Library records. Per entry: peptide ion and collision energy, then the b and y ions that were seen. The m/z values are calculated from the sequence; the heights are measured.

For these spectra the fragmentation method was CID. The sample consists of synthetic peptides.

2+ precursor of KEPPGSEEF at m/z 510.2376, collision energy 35
166.0863 18 y1
255.1396 1 b5^2+
258.1448 15 b2
295.1288 6 y2
355.1976 13 b3
363.1768 2 b7^2+
424.1714 3 y3
427.6982 30 b8^2+
452.2504 6 b4
568.2249 4 y5
596.3038 7 b6
665.2777 19 y6
725.3464 24 b7
762.3304 100 y7
854.3890 57 b8
891.3730 1 y8

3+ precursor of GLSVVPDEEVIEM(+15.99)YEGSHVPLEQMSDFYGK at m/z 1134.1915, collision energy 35
357.2133 1 b4
367.1976 1 y3
424.1864 1 y7^2+
456.2816 2 b5
488.2157 1 y8^2+
514.2660 1 y4
553.3344 1 b6
609.2790 1 y10^2+
629.2930 1 y5
657.8054 1 y11^2+
668.3614 1 b7
707.3396 1 y12^2+
716.3250 1 y6
775.8690 1 y13^2+
797.4039 1 b8
819.3851 1 y14^2+
847.3655 1 y7
847.8958 1 y15^2+
912.4171 1 y16^2+
926.4465 1 b9
975.4241 1 y8
993.9487 1 y17^2+
994.4513 1 b18^2+
1025.5150 1 b10
1043.9855 1 b19^2+
1067.4664 1 y18^2+
1104.4667 1 y9
1138.5990 1 b11
1188.5298 2 y20^2+
1213.5752 1 b22^2+
1217.5507 1 y10
1238.0640 1 y21^2+
1267.6416 1 b12
1277.6045 1 b23^2+
1302.5853 2 y22^2+
1314.6035 4 y11
1343.1248 1 b24^2+
1367.1066 1 y23^2+
1413.6719 1 y12
1414.6770 1 b13
1424.6200 2 y24^2+
1444.1543 1 b26^2+
1473.1464 100 y25^2+
1522.6807 14 y26^2+
1550.7308 1 y13
1572.2148 1 y27^2+
1577.7404 1 b14
1599.2201 1 b28^2+
1637.7628 1 y14
1694.7843 1 y15
1706.7830 1 b15
1823.8269 1 y16

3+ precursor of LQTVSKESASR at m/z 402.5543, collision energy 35
167.0977 1 y3^2+
175.1190 1 y1
210.6137 1 y4^2+
242.1499 26 b2
262.1510 2 y2
275.1350 1 y5^2+
329.2001 1 b6^2+
333.1881 3 y3
339.1825 1 y6^2+
343.1976 3 b3
382.6985 6 y7^2+
393.7214 3 b7^2+
420.2201 5 y4
432.2327 12 y8^2+
437.2375 1 b8^2+
442.2660 1 b4
472.7560 1 b9^2+
482.7565 100 y9^2+
516.2720 1 b10^2+
529.2980 4 b5
546.7858 8 y10^2+
549.2627 3 y5
657.3930 1 b6
677.3577 1 y6
764.3897 1 y7
786.4356 1 b7
863.4581 1 y8

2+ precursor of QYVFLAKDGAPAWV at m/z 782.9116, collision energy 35
292.1292 5 b2
304.1656 16 y2
375.2027 3 y3
391.1976 14 b3
422.2216 1 y8^2+
472.2554 99 y4
483.2582 5 b8^2+
514.2822 1 y10^2+
538.2660 8 b4
543.2925 8 y5
547.2875 1 b10^2+
587.8164 7 y11^2+
600.3140 6 y6
631.3324 20 b12^2+
637.3506 4 y12^2+
651.3501 25 b5
715.3409 39 y7
722.3872 25 b6
724.3721 91 b13^2+
843.4359 28 y8
850.4822 7 b7
914.4730 34 y9
965.5091 6 b8
1022.5306 11 b9
1027.5571 13 y10
1093.5676 100 b10
1174.6255 21 y11
1190.6205 2 b11
1261.6576 19 b12
1273.6940 9 y12